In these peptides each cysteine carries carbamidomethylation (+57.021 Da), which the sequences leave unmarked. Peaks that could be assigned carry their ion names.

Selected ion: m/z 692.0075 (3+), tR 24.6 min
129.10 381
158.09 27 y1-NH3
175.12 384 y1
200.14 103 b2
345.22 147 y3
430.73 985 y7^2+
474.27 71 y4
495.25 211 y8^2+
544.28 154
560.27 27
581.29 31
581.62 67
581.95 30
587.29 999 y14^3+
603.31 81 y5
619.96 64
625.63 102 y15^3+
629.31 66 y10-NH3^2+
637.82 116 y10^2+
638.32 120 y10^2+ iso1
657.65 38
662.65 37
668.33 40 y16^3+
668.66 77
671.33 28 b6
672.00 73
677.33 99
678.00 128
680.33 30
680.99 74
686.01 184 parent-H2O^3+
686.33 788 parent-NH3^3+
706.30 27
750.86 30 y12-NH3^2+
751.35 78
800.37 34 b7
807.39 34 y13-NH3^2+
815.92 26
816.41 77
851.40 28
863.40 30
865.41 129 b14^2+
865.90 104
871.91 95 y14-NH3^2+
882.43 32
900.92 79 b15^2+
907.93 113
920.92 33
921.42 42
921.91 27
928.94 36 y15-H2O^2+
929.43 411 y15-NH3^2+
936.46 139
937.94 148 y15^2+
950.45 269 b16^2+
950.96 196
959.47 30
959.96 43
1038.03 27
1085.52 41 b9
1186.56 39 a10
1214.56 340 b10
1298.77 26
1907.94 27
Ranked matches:
- AKDELNEREETREEAVR - almost certain
Formula: C83H140N28O34
Monoisotopic mass: 2073.0087 Da
Share of listed intensity explained: 72%
Protein match: Retinaldehyde-binding protein 1 (RLBP1, P12271)
Organism: Homo sapiens
Neutral mass: 2073.001 Da
Residues whose order the peaks leave open: E4-N6, R8-E9, T11-R12

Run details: The specimen is from Homo sapiens. Proteolysis was carried out with trypsin. The fragmentation method was HCD.